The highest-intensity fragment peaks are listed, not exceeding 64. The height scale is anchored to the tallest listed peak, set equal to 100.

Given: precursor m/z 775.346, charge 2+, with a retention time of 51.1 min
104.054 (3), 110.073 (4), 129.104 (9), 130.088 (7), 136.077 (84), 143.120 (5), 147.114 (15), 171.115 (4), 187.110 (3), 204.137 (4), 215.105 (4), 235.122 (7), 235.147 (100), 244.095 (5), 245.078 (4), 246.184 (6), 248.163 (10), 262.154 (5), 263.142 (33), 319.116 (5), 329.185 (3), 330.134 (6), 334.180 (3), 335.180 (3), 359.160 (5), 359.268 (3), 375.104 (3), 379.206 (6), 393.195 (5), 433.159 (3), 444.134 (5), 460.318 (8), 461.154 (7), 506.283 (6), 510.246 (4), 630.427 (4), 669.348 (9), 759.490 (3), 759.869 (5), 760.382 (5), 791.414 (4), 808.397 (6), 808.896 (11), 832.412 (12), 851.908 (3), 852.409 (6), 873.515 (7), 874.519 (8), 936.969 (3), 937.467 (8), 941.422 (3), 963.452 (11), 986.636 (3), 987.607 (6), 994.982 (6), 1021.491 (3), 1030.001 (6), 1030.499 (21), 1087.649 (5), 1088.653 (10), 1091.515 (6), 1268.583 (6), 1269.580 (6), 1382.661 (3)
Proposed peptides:
- VDDEQMYYLMSR (confidence 99%)
Mods: none
Molecular formula: C66H100N16O23S2
Theoretical neutral mass: 1548.6589 Da
Bond coverage: 9 of 11
Neutral mass: 1548.677 Da
Order not shown by the fragments: V1-D2, S11-R12
Fragment assignments:
y2: 262.15
y3: 393.20
y4: 506.28
y5: 669.35
y6: 832.41
y7: 963.45
y8: 1091.52
b2: 215.11
b3: 330.13
a2: 187.11
imm M: 104.05
imm Y: 136.08

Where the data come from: Recorded for this sample: material: bacterial cells; medium: meat simulation medium; time: exponential growth phase. enzyme=trypsin. How were the spectra acquired? On Q Exactive HF-X, using HCD.